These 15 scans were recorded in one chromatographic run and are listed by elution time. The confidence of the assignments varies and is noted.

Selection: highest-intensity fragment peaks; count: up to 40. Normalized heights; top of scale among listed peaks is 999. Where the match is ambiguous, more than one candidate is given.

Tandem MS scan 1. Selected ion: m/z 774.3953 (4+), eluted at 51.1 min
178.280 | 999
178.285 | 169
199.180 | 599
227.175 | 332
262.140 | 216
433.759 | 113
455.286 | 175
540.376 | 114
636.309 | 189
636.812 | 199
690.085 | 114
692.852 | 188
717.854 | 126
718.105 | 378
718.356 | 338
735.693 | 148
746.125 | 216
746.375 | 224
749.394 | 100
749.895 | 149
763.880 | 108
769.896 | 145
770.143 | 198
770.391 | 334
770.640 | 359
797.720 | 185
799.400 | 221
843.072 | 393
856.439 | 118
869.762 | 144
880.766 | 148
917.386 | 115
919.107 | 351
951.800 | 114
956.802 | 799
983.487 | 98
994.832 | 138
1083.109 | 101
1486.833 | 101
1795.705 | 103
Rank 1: LLLDIHGQHDNQLLMEDENHLQLLDK
Confidence: 90%
Next best: none
Fragment annotation:
262.140  y2+
433.759  y7++
799.400  y13++
735.693  y18+++
843.072  y21+++
880.766  y22+++
919.107  y23+++
956.802  y24+++
717.854  y24++++
746.125  y25++++
227.175  b2+
455.286  b4+
692.852  b12++
749.394  b13++
869.762  b22+++
983.487  b25+++
199.180  a2+
769.896  prec-H2O++++
770.143  prec-NH3++++
718.105  y24++++ iso1
718.356  y24++++ iso2
746.375  y25++++ iso1
749.895  b13++ iso1
770.391  prec-NH3++++ iso1
770.640  prec-NH3++++ iso2

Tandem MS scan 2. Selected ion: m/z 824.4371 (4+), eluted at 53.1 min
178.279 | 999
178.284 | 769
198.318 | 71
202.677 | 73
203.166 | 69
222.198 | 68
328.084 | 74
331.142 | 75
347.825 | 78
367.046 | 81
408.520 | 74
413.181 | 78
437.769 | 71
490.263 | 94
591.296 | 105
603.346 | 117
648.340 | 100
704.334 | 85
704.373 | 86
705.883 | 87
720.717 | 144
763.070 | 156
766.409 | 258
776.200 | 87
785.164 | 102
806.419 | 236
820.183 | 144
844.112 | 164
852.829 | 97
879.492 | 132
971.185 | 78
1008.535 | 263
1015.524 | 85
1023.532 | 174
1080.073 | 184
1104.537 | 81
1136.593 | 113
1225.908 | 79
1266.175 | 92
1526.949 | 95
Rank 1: LYQHHQFQVIIKPSPDNIQELYLDSLR
Confidence: 90%
Next best: none
Fragment annotation:
490.263  y4+
603.346  y5+
766.409  y6+
879.492  y7+
1008.535  y8+
1136.593  y9+
591.296  b9++
704.373  b11++
1023.532  b17++
1080.073  b18++
763.070  b19+++
820.183  prec-NH3++++

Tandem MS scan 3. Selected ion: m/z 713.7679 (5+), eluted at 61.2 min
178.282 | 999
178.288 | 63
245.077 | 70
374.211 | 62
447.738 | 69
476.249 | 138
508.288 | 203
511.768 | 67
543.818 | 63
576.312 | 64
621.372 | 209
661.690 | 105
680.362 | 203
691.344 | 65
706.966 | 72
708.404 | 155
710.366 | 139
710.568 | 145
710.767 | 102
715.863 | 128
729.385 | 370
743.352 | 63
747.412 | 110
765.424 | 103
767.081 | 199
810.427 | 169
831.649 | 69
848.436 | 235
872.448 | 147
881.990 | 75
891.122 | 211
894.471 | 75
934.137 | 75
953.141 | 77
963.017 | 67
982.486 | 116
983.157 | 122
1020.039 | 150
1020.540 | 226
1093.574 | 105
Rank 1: HVTVALSGEGADELFGGYNIYREPLSLKPFER
Confidence: 90%
Next best: none
Fragment annotation:
543.818  y9++
963.017  y15++
1020.039  y17++
680.362  y17+++
1093.574  y18++
729.385  y18+++
767.081  y19+++
848.436  y21+++
891.122  y23+++
934.137  y24+++
953.141  y25+++
508.288  b5+
621.372  b6+
708.404  b7+
765.424  b8+
894.471  b9+
447.738  b9++
476.249  b10++
511.768  b11++
747.412  b8-H2O+
374.211  b8-H2O++
710.366  prec-NH3^5
245.077  internal DE
710.568  prec-NH3^5 iso1
710.767  prec-NH3^5 iso2
1020.540  y17++ iso1

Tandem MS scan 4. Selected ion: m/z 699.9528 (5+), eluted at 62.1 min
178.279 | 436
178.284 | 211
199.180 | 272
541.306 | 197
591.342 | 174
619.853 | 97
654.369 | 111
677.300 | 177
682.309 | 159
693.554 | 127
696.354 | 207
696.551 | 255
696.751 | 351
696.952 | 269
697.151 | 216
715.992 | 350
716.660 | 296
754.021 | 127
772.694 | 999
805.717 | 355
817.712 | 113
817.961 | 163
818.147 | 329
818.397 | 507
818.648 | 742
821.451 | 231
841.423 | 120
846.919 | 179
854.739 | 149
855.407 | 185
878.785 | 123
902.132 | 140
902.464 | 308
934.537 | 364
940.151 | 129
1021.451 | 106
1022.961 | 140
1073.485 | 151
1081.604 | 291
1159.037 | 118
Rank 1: ILTEHLNIFVGLTDEAQHAEIM[+15.9949]VEKEEDQK
Confidence: 60%
Next best: none
Fragment annotation:
1022.961  y17++
682.309  y17+++
1073.485  y18++
715.992  y18+++
772.694  y20+++
805.717  y21+++
854.739  y22+++
821.451  b7+
934.537  b8+
1081.604  b9+
541.306  b9++
199.180  a2+
696.354  prec-H2O^5
696.551  prec-NH3^5
696.751  prec-NH3^5 iso1
696.952  prec-NH3^5 iso2
697.151  prec-NH3^5 iso3

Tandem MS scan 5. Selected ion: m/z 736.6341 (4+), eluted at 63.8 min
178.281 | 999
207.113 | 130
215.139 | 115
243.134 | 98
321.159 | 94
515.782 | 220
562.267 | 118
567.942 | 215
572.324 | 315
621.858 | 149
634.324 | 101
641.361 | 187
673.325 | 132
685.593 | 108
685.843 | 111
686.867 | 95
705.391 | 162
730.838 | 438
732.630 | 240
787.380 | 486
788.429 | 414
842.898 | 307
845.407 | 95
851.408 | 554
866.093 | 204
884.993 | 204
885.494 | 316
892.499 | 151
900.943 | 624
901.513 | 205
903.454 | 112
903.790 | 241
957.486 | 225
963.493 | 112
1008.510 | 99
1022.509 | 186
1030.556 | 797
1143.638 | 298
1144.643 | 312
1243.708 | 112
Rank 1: RLLEEFLELVQIDSETKHEAEIC[+71.0371]K
Confidence: 90%
Next best: none
Fragment annotation:
321.159  y2+
634.324  y5+
673.325  y11++
730.838  y12++
787.380  y13++
851.408  y14++
567.942  y14+++
900.943  y15++
957.486  y16++
641.361  b5+
788.429  b6+
901.513  b7+
1030.556  b8+
515.782  b8++
1143.638  b9+
572.324  b9++
621.858  b10++
842.898  y14-NH3++
215.139  internal LE-CO
243.134  internal LE
1144.643  b9+ iso1

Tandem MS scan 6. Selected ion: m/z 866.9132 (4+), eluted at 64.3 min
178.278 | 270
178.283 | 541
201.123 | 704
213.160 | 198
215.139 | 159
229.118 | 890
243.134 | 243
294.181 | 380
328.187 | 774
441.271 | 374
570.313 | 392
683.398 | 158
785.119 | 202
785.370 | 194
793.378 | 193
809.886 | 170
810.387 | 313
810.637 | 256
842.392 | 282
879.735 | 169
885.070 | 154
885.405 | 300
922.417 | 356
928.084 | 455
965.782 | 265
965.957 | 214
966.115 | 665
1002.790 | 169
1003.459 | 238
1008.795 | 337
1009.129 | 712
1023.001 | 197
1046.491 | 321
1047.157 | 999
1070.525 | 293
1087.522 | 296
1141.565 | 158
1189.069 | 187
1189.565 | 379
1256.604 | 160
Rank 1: DIVLELEEM[+15.9949]GFEIEASHHEVAPGQHEIDFK
Confidence: 90%
Next best: none
Fragment annotation:
294.181  y2+
1070.525  y9+
1141.565  y10+
965.957  y17++
1189.069  y21++
885.070  y23+++
928.084  y24+++
965.782  y25+++
1008.795  y26+++
1046.491  y27+++
785.119  y27++++
809.886  y28++++
229.118  b2+
328.187  b3+
441.271  b4+
570.313  b5+
683.398  b6+
201.123  a2+
213.160  internal IV
215.139  internal LE-CO
243.134  internal LE
785.370  y27++++ iso1
885.405  y23+++ iso1
966.115  y25+++ iso1
1009.129  y26+++ iso1
1189.565  y21++ iso1

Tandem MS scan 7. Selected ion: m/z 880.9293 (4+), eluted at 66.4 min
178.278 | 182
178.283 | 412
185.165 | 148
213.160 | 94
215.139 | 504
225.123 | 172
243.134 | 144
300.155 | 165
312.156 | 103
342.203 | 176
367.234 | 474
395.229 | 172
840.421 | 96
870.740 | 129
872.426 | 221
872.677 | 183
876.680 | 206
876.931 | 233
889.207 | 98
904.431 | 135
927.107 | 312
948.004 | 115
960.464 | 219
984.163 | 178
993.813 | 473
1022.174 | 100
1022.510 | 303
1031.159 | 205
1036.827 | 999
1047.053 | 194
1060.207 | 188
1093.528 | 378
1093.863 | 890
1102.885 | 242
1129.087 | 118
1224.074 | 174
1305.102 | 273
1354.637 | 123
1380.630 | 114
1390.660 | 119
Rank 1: ELGIETVAVYSEADKDALHVQMADEAFC[+71.0371]IGPK
Confidence: 90%
Next best: none
Fragment annotation:
1380.630  y12+
1022.510  y18++
1305.102  y23++
1354.637  y24++
927.107  y25+++
993.813  y27+++
1036.827  y28+++
1093.528  y30+++
243.134  b2+
300.155  b3+
225.123  b2-H2O+
395.229  b4-H2O+
215.139  a2+
876.680  prec-NH3++++
876.931  prec-NH3++++ iso1
1093.863  y30+++ iso1

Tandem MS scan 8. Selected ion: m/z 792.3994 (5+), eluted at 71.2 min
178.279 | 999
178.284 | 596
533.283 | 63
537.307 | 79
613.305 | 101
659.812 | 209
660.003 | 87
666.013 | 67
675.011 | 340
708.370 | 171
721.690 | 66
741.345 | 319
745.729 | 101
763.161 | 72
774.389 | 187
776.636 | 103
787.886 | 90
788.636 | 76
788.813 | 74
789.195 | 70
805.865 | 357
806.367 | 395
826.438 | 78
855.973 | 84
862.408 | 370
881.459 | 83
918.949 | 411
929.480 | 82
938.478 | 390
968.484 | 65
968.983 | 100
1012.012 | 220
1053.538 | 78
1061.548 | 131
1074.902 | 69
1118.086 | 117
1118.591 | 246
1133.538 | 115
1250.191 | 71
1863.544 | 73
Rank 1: LM[+15.9949]NAGIRPHNNVVDITNFVLLEYGQPLHAFDYDR
Confidence: 90%
Next best: none
Fragment annotation:
1133.538  y9+
659.812  y11++
741.345  y12++
805.865  y13++
862.408  y14++
918.949  y15++
968.484  y16++
774.389  b14++
881.459  b16++
938.478  b17++
1012.012  b18++
675.011  b18+++
1061.548  b19++
1118.086  b20++
745.729  b20+++
826.438  b22+++
708.370  b13-NH3++
929.480  b17-H2O++
806.367  y13++ iso1
968.983  y16++ iso1
1118.591  b20++ iso1

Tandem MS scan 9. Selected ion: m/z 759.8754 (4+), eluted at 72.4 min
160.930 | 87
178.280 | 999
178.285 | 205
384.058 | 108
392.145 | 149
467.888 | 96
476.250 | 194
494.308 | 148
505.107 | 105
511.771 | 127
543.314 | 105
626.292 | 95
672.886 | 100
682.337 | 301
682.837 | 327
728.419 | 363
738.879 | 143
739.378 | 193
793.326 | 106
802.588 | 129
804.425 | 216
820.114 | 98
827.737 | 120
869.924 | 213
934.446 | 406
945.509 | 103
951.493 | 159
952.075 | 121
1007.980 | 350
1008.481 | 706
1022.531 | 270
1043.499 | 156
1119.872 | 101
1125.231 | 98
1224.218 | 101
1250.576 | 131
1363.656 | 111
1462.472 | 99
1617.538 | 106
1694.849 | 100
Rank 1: KVDSIFNFAFEDFIIEDYDPHPHIK
Confidence: 90%
Next best: none
Fragment annotation:
494.308  y4+
728.419  y6+
1250.576  y10+
1363.656  y11+
682.337  y11++
738.879  y12++
869.924  y14++
934.446  y15++
1007.980  y16++
1043.499  y17++
543.314  b5+
804.425  b7+
951.493  b8+
476.250  b8++
1022.531  b9+
511.771  b9++
392.145  internal FED
682.837  y11++ iso1
739.378  y12++ iso1
1008.481  y16++ iso1

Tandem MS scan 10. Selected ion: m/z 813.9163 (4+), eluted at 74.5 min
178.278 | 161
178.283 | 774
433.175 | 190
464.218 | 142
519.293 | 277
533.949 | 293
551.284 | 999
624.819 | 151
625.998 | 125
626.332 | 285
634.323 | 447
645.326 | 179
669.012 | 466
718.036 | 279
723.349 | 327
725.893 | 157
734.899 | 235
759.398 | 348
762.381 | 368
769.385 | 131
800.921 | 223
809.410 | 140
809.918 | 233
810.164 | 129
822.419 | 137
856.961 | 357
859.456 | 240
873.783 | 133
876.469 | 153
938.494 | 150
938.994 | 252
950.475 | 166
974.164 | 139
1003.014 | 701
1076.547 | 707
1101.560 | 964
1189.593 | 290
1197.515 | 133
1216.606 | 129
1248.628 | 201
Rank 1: RAAEISKFDLVTHMIYEFPELQGIMGEK
Confidence: 90%
Next best: none
Fragment annotation:
464.218  y4+
634.323  y6+
762.381  y7+
1101.560  y10+
551.284  y10++
1248.628  y11+
624.819  y11++
734.899  b13++
533.949  b14+++
856.961  b15++
938.494  b16++
625.998  b16+++
1003.014  b17++
669.012  b17+++
1076.547  b18++
718.036  b18+++
1189.593  b20++
873.783  b22+++
974.164  b25+++
725.893  b13-H2O++
809.410  prec-H2O++++
938.994  b16++ iso1

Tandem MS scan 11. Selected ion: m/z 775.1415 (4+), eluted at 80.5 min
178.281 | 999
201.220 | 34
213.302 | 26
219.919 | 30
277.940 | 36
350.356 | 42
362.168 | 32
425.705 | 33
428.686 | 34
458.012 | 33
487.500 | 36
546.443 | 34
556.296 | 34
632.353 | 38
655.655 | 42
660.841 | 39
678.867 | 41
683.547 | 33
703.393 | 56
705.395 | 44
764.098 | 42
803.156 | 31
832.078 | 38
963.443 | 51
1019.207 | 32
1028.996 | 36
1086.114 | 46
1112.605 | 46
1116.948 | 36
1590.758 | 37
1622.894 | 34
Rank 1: RLVEVQQTSAMLTTFNEVDMTAVMNLR
Confidence: 60%
Next best: none
Fragment annotation:
632.353  y5+
703.393  y6+
1028.996  y18++
1112.605  b10+
678.867  b12++

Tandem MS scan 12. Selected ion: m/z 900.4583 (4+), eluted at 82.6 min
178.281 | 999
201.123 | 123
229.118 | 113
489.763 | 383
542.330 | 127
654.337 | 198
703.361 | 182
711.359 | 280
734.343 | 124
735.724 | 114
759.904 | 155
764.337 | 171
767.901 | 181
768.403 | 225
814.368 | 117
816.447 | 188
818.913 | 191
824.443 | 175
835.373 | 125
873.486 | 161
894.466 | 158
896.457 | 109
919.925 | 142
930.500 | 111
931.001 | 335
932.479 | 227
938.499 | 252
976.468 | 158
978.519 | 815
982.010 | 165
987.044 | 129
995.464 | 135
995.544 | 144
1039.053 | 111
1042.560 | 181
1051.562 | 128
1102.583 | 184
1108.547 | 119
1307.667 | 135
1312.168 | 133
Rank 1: GKLEFLSQDDYVQLVC[+71.0371]DQLEIIPPEMIVHR
Confidence: 60%
Next best: none
Fragment annotation:
978.519  y8+
489.763  y8++
932.479  y15++
982.010  y16++
1102.583  y18++
818.913  b14++

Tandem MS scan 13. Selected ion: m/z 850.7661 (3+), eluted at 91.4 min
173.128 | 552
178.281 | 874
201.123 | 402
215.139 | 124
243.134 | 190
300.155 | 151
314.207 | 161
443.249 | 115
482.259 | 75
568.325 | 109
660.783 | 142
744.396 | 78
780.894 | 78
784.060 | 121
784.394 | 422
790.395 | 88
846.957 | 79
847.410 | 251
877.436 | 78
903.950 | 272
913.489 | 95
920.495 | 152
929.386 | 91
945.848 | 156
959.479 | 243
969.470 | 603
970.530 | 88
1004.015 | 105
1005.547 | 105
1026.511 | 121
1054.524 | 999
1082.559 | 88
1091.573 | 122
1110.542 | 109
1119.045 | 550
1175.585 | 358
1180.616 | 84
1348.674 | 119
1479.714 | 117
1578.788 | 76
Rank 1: SIIEGIMLDVMFELPSRDDIEK
Confidence: 90%
Next best: none
Fragment annotation:
959.479  y8+
1348.674  y11+
1479.714  y12+
1578.788  y13+
847.410  y14++
903.950  y15++
969.470  y16++
1054.524  y18++
1119.045  y19++
1175.585  y20++
784.060  y20+++
201.123  b2+
314.207  b3+
443.249  b4+
744.396  b7+
780.894  y13-H2O++
482.259  b5-H2O+
173.128  a2+
215.139  internal IE-CO
243.134  internal IE
300.155  internal IEG

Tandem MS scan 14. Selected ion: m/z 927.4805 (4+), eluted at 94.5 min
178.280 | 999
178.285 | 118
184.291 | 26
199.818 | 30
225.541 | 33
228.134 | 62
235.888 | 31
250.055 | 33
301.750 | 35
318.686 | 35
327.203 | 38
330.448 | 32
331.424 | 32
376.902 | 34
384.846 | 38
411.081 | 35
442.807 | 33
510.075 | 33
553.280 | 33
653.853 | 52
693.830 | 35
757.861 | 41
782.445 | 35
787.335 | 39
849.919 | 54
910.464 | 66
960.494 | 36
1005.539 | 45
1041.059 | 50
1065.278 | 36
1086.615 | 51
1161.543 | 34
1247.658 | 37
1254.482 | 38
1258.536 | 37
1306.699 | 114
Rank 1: NIVAAELADSC[+71.0371]EVQLAYAIGVAQPVSISINTFGSGK
Confidence: 60%
Next best: none
Fragment annotation:
910.464  y9+
1306.699  y13+
653.853  y13++
228.134  b2+
327.203  b3+
782.445  b8+
1005.539  y10-H2O+

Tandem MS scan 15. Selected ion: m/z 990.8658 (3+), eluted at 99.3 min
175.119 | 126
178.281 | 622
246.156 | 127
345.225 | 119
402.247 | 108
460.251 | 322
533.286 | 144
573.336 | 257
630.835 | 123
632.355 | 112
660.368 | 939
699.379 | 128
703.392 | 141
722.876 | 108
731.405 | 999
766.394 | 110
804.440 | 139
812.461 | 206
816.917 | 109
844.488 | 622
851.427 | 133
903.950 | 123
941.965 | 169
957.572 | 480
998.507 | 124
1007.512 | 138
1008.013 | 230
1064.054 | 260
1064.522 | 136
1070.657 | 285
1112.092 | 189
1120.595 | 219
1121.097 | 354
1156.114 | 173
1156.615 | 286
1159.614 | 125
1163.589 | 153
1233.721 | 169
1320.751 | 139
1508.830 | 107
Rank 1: DRVQSILSM[+15.9949]LTTTSTSYLLLASLDVAR
Confidence: 99%
Next best: none
Fragment annotation:
175.119  y1+
246.156  y2+
345.225  y3+
460.251  y4+
573.336  y5+
660.368  y6+
731.405  y7+
844.488  y8+
957.572  y9+
1070.657  y10+
1233.721  y11+
1320.751  y12+
1508.830  y14+
699.379  b6+
812.461  b7+
1159.614  b10+
630.835  b11++
1007.512  b18++
1064.054  b19++
1120.595  b20++
1156.114  b21++
722.876  b13-H2O++
766.394  b14-H2O++
816.917  b15-H2O++
941.965  b17-H2O++
998.507  b18-H2O++
1112.092  b20-NH3++
1008.013  b18++ iso1
1121.097  b20++ iso1
1156.615  b21++ iso1

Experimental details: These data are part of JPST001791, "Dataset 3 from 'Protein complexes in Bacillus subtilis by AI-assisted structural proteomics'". The sample is from Bacillus subtilis subsp. subtilis str. 168. Cells crosslinked in suspension with DSSO, lysed; soluble proteome fractionated by protein SEC into pools; tryptic digestion; crosslinked peptides enriched by SCX and separated by peptide SEC; Orbitrap Fusion Lumos or Q Exactive HF LC-MS/MS. Sample details: strain: 168; material: cells, soluble proteome; treatment: in-cell crosslinking with DSSO; extract: crosslinked peptides enriched by cation exchange and size exclusion chromatography. Digestion of the proteins employed trypsin. Mass spectrometer: Orbitrap Fusion Lumos.